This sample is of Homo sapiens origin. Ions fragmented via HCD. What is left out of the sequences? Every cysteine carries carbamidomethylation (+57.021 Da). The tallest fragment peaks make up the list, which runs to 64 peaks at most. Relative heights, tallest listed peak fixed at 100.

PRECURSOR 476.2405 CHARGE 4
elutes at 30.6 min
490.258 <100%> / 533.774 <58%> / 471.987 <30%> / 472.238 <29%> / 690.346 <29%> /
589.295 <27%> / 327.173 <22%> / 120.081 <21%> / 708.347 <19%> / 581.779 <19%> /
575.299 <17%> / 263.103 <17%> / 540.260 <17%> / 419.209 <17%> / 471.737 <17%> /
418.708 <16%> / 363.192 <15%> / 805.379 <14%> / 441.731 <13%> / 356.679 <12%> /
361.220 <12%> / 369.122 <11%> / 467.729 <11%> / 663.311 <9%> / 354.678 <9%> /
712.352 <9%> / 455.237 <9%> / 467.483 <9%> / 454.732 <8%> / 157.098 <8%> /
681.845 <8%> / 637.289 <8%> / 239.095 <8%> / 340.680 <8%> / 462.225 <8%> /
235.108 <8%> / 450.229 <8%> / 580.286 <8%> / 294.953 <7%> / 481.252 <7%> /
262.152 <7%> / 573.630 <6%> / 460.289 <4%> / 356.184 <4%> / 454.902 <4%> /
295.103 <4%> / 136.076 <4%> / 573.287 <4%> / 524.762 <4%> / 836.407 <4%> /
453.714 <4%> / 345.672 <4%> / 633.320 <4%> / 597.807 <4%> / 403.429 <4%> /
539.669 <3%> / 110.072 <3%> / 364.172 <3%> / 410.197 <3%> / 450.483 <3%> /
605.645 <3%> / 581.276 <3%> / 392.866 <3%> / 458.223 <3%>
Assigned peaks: y2 +SR (262.152); y7 (575.299); y8 +H (712.352); y8^2 (356.679); y10^2 +GL (441.731); y11^2 +P (490.258); y11^3 (327.173); y12^2 +S (533.774); y12^3 (356.184); y13^2 +Q (597.807); y14^2 +A (633.320); y15^2 +P (681.845); y15^3 (454.902); y18^3 +FHA (573.287); y19^3 +P (605.645); b5 (540.260); b7 +PA (708.347); b7^2 (354.678); b8 +Q (836.407); b8^2 (418.708); b9^2 +S (462.225); y11-H2O^2 (481.252); y12-H2O^2 (524.762); y13-NH3^2 (589.295); b7-H2O (690.346); b7-H2O^2 (345.672); b8-NH3^2 (410.197); b9-NH3^2 (453.714); a2 (157.098); parent-H2O^4 (471.737); parent-NH3^4 (471.987); imm. H (110.072); imm. F (120.081); b8^2 13C (419.209); parent-NH3^4 13C (472.238)
Match: SPFHAPAQSPGLHGGAAGSR
Posterior probability: 99%
Modified residues: none
Bond coverage: 11 of 19
Protein match: Serine/threonine-protein kinase SIK1 (SIK1, P57059)
Stretches of unproven order: F3-A5, G11-L12, G14-G18, S19-R20